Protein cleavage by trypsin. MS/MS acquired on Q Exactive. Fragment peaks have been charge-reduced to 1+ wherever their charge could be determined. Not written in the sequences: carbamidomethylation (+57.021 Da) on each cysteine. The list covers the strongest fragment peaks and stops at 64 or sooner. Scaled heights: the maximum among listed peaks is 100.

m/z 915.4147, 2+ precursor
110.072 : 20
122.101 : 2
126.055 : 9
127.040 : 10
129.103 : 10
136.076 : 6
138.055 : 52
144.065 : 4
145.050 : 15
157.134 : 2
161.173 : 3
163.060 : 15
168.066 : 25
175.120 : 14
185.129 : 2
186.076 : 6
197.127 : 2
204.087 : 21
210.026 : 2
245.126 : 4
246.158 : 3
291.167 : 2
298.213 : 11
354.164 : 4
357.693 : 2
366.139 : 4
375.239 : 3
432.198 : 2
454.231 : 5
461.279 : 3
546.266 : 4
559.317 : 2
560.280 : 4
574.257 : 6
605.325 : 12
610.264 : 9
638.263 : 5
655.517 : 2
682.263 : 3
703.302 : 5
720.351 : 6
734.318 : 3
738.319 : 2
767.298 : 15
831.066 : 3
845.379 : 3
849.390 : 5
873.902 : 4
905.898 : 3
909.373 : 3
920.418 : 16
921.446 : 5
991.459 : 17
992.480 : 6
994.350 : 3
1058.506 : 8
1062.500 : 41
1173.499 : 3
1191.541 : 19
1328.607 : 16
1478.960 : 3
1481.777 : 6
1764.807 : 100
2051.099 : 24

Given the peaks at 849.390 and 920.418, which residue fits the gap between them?
The spacing comes out at 71.028. That corresponds to alanine (A), residue mass 71.037.

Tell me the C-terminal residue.
Arginine [R].

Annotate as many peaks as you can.
175.120: y1+ +R; 375.239: y3+ +LS; 605.325: y5+ +TE; 720.351: y6+ +D; 849.390: y7+ +E; 920.418: y8+ +A; 991.459: y9+ +A; 1062.500: y10+ +A; 1191.541: y11+ +E; 1328.607: y12+ +H; 245.126: y2-NH3+; 354.164: b3-NH3+; 110.072: H immonium

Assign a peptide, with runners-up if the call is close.
QIEMHEAAAEDTELSR, 90%

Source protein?
AP complex subunit sigma (Tb03.28C22.160, Q57WD6), residues 134 to 149.